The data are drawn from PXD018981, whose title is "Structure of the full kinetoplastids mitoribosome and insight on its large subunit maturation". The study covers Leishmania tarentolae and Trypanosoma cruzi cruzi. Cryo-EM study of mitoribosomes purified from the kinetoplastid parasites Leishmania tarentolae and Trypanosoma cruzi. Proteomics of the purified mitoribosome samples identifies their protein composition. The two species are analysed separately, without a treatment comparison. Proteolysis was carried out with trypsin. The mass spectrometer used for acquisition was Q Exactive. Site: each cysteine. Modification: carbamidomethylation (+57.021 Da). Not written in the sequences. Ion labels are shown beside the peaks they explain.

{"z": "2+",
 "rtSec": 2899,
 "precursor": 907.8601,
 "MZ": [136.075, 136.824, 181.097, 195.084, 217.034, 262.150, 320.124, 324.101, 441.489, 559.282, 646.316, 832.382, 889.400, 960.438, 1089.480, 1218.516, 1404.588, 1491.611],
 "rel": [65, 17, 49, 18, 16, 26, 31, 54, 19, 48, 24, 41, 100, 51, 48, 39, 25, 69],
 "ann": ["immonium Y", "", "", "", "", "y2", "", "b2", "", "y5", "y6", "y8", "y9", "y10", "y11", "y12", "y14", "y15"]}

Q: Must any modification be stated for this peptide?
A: Nope.

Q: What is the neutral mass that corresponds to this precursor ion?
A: It is 1813.706 Da, since (m/z − 1.00728) × 2 gives that value.

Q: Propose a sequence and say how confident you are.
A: YCSGEEEAGGESPAESR
Reliability: very high

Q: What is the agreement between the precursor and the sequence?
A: Taking 907.8603 as the calculated m/z, the error equals -0.2 ppm.

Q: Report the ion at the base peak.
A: What appears at m/z 889.400 is y9, namely the last 9 residues (GGESPAESR), charge 1+.